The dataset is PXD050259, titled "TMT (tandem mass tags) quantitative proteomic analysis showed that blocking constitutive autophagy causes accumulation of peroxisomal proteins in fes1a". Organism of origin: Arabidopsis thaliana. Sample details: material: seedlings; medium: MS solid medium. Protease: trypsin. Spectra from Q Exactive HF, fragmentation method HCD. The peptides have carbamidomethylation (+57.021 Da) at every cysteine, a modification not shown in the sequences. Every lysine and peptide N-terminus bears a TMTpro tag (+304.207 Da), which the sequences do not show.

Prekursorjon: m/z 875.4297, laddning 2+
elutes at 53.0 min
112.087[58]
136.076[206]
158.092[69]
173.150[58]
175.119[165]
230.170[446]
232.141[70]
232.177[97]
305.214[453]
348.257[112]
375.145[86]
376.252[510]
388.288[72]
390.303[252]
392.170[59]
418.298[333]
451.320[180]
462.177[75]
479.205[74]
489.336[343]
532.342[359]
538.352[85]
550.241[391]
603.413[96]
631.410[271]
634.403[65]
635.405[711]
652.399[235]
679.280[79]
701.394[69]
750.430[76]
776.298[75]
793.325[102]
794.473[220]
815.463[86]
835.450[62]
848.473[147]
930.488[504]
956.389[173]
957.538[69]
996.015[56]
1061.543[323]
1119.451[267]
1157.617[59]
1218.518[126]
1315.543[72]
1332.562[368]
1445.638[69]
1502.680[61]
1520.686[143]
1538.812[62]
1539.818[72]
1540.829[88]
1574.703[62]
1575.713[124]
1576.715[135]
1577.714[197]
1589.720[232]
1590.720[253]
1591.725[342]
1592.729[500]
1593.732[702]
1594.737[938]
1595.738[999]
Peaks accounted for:
m/z 175.12: y(1)+
m/z 232.14: y(2)+
m/z 392.17: y(3)+
m/z 479.21: y(4)+
m/z 550.24: y(5)+
m/z 679.28: y(6)+
m/z 793.33: y(7)+
m/z 956.39: y(8)+
m/z 1119.45: y(9)+
m/z 1218.52: y(10)+
m/z 1332.56: y(11)+
m/z 418.30: b(1)+
m/z 532.34: b(2)+
m/z 631.41: b(3)+
m/z 794.47: b(4)+
m/z 957.54: b(5)+
m/z 158.09: y(1)-NH3+
m/z 375.15: y(3)-NH3+
m/z 462.18: y(4)-NH3+
m/z 776.30: y(7)-NH3+
m/z 1315.54: y(11)-NH3+
m/z 390.30: a(1)+
m/z 603.41: a(3)+
m/z 112.09: imm R-NH3
m/z 136.08: imm Y
m/z 305.21: tag ion
ID: INVYYNEASCGR
Estimated confidence: 99%
Other possibilities: -
Intensity explained: 33%
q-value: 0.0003
Stretches of unproven order: none
Probable second peptide in the scan: AIYYDPETGKEDPSK, charge 3, m/z 875.81; its peaks: y(1)+ 451.32, b(2)+ 489.34, y(2)+ 538.35, y(3)+ 635.41, b(3)+ 652.40, y(4)+ 750.43, b(4)+ 815.46, b(5)+ 930.49